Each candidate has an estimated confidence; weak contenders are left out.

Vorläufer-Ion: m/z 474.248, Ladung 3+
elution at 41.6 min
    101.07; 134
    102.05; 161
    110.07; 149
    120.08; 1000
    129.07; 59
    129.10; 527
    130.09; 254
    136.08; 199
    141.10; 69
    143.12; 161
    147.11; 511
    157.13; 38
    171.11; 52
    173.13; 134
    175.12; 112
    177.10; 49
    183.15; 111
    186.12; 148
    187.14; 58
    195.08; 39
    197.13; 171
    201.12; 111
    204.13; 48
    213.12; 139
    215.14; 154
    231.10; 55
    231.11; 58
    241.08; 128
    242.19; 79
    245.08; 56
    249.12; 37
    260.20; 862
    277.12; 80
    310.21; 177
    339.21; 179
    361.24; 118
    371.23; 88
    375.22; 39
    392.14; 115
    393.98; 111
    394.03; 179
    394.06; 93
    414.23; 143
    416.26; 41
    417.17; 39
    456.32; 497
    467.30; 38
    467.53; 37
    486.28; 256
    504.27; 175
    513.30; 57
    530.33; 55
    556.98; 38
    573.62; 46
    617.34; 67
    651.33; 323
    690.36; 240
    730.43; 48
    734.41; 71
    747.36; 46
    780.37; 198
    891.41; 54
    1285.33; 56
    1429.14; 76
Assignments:
101.07 imm. Q
102.05 imm. E
120.08 imm. F
129.10 y1-H2O
130.09 y1-NH3
147.11 y1
186.12 b1
242.19 y2-H2O
260.20 y2
375.22 y3
392.14 internal-FED
414.23 b3
504.27 y4
513.30 b4
651.33 y5
780.37 y6
891.41 y7-NH3
Best hit: [Carbamidomethyl]-KVEVQEFEDIK, probability 90%
Modifications: carbamidomethylation on the N-terminus
Calculated monoisotopic mass: 1419.7246 Da
Backbone bonds with an ion: 9 of 10
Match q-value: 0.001
Precursor neutral mass: 1419.722 Da

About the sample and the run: Sample species: Schistosoma mansoni. Recorded for this sample: material: esophageal fragment of adult worm; time: adult, 45 days after mouse infection. Proteolytic enzyme: trypsin. Tandem mass spectra were obtained on Q Exactive HF.